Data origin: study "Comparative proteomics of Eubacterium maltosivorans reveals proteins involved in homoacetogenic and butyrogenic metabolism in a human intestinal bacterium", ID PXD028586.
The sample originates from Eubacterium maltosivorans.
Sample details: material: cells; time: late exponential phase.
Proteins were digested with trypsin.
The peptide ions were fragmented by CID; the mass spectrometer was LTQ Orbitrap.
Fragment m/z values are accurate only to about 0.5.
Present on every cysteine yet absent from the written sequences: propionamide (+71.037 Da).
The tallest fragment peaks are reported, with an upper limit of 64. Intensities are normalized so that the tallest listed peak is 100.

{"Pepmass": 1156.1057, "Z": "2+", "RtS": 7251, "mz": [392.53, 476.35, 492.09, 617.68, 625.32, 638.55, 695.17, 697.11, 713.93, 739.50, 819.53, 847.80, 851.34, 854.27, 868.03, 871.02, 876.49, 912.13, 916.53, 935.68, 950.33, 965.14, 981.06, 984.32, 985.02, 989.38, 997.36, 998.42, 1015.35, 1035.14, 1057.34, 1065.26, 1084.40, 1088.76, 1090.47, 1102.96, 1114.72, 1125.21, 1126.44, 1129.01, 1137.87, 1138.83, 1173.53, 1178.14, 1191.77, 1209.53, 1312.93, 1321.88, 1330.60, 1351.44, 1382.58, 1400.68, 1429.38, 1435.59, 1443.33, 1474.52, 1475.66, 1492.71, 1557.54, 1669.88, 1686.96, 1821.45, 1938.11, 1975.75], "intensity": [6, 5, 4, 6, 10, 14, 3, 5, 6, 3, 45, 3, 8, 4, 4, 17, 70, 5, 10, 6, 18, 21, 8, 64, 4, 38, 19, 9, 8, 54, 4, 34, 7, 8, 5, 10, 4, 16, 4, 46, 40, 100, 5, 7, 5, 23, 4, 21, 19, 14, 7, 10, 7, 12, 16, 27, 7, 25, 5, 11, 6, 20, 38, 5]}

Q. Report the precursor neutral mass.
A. The m/z less the proton mass (1.00728), all multiplied by 2, is 2310.197 Da.

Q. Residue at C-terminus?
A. Lysine, i.e. K.

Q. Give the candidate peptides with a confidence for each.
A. IETPALENIDLLLGSDGGENLK, 0.99

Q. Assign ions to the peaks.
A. y9 876.49; y19++ 984.32; y20++ 1035.14; y8 819.53; b19 1938.11; y10 989.38; b14-H2O 1474.52; b14 1492.71; b11 1209.53; y13 1330.60; b13 1435.59; y16-NH3 1669.88; b6 625.32; b8-NH3 851.34; y11-H2O 1084.40; y16 1686.96; y15 1557.54; y21-H2O++ 1090.47

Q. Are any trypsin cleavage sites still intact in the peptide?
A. There are none.

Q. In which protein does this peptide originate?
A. Histidine--tRNA ligase (hisS, A0A4P9C898), residues 40 to 61.

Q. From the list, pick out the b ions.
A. b6, b11, b13, b14 and b19.